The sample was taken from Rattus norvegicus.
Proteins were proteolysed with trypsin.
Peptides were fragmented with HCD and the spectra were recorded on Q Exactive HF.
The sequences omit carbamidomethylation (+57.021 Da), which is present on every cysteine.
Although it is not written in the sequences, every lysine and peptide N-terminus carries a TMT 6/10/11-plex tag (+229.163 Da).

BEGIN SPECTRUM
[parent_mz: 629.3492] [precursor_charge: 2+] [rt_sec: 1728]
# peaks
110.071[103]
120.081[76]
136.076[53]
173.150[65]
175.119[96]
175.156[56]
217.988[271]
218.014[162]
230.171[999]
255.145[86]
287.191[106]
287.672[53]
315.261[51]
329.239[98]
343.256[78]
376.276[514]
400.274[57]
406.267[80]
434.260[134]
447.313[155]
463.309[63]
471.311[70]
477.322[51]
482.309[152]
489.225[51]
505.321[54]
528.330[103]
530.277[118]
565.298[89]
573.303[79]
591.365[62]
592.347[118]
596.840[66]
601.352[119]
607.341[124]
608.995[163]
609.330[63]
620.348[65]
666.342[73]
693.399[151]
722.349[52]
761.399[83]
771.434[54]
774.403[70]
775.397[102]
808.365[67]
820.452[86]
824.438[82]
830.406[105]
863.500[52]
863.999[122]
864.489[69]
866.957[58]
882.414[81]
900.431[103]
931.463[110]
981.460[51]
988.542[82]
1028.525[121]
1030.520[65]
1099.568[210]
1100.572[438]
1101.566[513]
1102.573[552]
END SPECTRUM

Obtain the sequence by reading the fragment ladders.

For precursor m/z 629.3492 and charge 2+: neutral mass 1256.684 Da.

y series from the C-terminal end, starting value H2O + H+ (19.018):
y1 376.276: +357.258 = K(+229.16)
y2 505.321: +129.045 = E
y3 592.347: +87.026 = S
y4 693.399: +101.052 = T
y5 824.438: +131.039 = M
The gap from the last y ion to the whole peptide (MH+) is 433.25, which corresponds to possibly F + G, after taking off the terminal +229.16

Reading the b ions from the N-terminus, with a proton (1.007) as the start:
b1 287.191: +286.184 = G with the terminal +229.16
b2 434.260: +147.069 = F
b3 565.298: +131.038 = M
b4 666.342: +101.044 = T
b6 882.414: +216.072 = possibly D + T, or E + S
MH+ less water exceeds the last b ion by 357.27, corresponding to K(+229.16)

The spectrum matches GFMTSEK, whose calculated mass is 1256.684 Da.

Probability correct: 99%
Matched peaks: 120.081 [imm(F)], 230.171 [cleaved tag], 287.191 [b1+], 376.276 [y1+], 406.267 [a2+], 434.260 [b2+], 505.321 [y2+], 565.298 [b3+], 592.347 [y3+], 620.348 [prec-H2O++], 666.342 [b4+], 693.399 [y4+], 824.438 [y5+], 882.414 [b6+]